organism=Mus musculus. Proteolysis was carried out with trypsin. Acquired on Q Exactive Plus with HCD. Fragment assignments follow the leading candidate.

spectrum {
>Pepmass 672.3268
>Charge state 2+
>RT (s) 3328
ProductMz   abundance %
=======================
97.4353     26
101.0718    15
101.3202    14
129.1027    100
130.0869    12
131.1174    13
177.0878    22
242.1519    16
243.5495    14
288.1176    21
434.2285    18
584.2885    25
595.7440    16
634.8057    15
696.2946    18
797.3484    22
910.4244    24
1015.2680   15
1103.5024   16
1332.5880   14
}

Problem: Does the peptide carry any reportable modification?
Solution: Modifications to report: none.

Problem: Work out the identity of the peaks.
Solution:
mz,ion
584.2885,b10^2+
910.4244,b8
797.3484,b7
177.0878,y2
288.1176,y3-H2O
434.2285,y4
696.2946,b6
242.1519,b2
101.0718,Imm-Q
634.8057,b11^2+

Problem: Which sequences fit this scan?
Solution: IQDHSDTLKETG
P(correct): 99%

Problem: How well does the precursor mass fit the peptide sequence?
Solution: Compared with the calculated m/z (672.3255), the error amounts to +1.9 ppm.

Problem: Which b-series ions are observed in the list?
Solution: b2, b6, b7, b8, b10 and b11.

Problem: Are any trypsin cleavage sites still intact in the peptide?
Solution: 1 left uncut: after K9.